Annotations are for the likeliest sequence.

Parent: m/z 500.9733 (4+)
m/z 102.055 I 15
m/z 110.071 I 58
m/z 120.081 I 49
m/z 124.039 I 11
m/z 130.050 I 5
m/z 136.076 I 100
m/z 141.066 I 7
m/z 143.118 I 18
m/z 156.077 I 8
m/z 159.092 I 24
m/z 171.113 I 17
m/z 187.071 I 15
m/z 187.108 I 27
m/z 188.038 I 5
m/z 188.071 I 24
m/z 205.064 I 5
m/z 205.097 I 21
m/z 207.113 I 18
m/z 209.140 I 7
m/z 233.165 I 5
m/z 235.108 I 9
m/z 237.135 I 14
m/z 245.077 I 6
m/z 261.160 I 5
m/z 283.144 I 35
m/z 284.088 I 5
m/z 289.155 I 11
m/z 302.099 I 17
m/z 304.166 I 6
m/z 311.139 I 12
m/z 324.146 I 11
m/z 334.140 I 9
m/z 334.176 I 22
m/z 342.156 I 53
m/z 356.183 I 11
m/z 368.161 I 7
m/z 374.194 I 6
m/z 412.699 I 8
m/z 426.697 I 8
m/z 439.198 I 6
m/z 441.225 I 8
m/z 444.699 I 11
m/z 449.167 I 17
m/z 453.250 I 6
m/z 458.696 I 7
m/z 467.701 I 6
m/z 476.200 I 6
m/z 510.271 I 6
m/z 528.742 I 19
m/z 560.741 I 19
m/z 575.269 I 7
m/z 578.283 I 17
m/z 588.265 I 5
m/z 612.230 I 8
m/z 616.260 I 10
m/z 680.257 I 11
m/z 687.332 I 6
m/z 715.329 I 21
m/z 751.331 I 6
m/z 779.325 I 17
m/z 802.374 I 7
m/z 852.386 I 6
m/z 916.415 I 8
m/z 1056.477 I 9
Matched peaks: 102.06 E immonium, 110.07 H immonium, 120.08 F immonium, 136.08 Y immonium, 143.12 a_2, 159.09 W immonium, 171.11 b_2, 187.07 int. GE, 205.06 int. GM(+15.99), 205.10 y_1, 207.11 int. AY-CO, 209.14 int. HV-CO, 235.11 int. AY, 237.14 int. HV, 245.08 int. ED, 283.14 int. YF-CO, 284.09 int. GED-H2O, 302.10 int. GED, 311.14 int. YF, 324.15 y_2-H2O, 334.14 int. FGE, 334.18 b_3, 342.16 y_2, 368.16 int. YFG, 374.19 int. HHV, 439.20 int. AYFG, 441.23 y_3, 449.17 int. FGED, 476.20 int. NSHH, 528.74 y_9-CH4SO 2+, 560.74 y_9 2+, 578.28 y_4, 802.37 y_6, 916.42 y_7, 1056.48 y_9-CH4SO
Assignment: VAYFGEDVGM(+15.99)NSHHVHW, firm
Modified residues: oxidation on M10
Theoretical neutral mass: 1999.8635 Da
Precursor error: +0.3 ppm
Backbone bonds with an ion: 9 of 16
Source protein: Tyrosinase copper-binding domain-containing protein (O3P69_004987, A0AAW0UCQ1)
Protein positions: 197-213
Species: Scylla paramamosain

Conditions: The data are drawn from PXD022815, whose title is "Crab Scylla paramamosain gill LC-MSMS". Source species: Scylla paramamosain. Enzyme used for proteolysis: trypsin. Tandem mass spectra were obtained on Orbitrap Fusion Lumos by means of HCD fragmentation.